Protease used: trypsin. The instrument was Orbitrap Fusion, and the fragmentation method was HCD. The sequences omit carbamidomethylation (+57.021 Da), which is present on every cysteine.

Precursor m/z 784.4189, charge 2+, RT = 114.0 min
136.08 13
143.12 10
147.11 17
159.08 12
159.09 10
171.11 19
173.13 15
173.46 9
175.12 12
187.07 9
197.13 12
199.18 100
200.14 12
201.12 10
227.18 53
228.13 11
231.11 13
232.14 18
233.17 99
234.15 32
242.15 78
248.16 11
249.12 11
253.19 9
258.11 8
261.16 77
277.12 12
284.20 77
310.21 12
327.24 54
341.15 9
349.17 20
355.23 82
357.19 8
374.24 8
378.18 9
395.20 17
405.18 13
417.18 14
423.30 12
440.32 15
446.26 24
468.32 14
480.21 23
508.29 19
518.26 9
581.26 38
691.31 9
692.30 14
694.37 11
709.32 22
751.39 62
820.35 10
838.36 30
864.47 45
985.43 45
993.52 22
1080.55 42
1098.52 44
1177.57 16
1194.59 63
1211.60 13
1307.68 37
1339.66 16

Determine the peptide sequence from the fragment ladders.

The precursor, m/z 784.4189 with charge state 2+, has neutral mass 1566.823 Da.

y ladder (C-terminus first), start = water + proton (19.018):
y1 175.12: +156.10 = R
y2 232.14: +57.02 = G
y3 395.20: +163.06 = Y
y4 508.29: +113.09 = L/I
y5 694.37: +186.08 = W
y6 751.39: +57.02 = G
y7 864.47: +113.08 = L/I
y8 993.52: +129.05 = E
y9 1080.55: +87.03 = S
y10 1194.59: +114.04 = N
y11 1307.68: +113.09 = L/I
Between the last y ion and the whole peptide (MH+): 260.15 = maybe F + L/I; order not shown

b series, read from the N-terminus, starting from a proton (1.007):
b2 261.16: +260.15 = maybe F + L/I; order not shown
b3 374.24: +113.08 = L/I

Combined: [260.15 Da]LNSELGWLYGR. These steps give only the mass of each gap. Read L as L or I.

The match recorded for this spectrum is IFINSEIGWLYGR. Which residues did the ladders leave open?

IF weighs 260.152, for the gap of 260.15.
Calculated mass 1566.819 Da; observed 1566.823 Da.

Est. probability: 99%
Peak labels: 175.12 = y1; 232.14 = y2; 395.20 = y3; 508.29 = y4; 694.37 = y5; 751.39 = y6; 864.47 = y7; 993.52 = y8; 1080.55 = y9; 1194.59 = y10; 1307.68 = y11; 261.16 = b2; 374.24 = b3; 378.18 = y3-NH3; 1177.57 = y10-NH3; 233.17 = a2; 357.19 = int. IGW; 136.08 = imm. Y; 159.09 = imm. W
Likely co-fragmented peptide: ILGAILFEQTMDSK (2+), giving 147.11 = y1; 227.18 = b2; 234.15 = y2; 284.20 = b3; 349.17 = y3; 355.23 = b4; 468.32 = b5; 480.21 = y4; 581.26 = y5; 709.32 = y6; 838.36 = y7; 985.43 = y8; 1098.52 = y9; 1211.60 = y10; 1339.66 = y12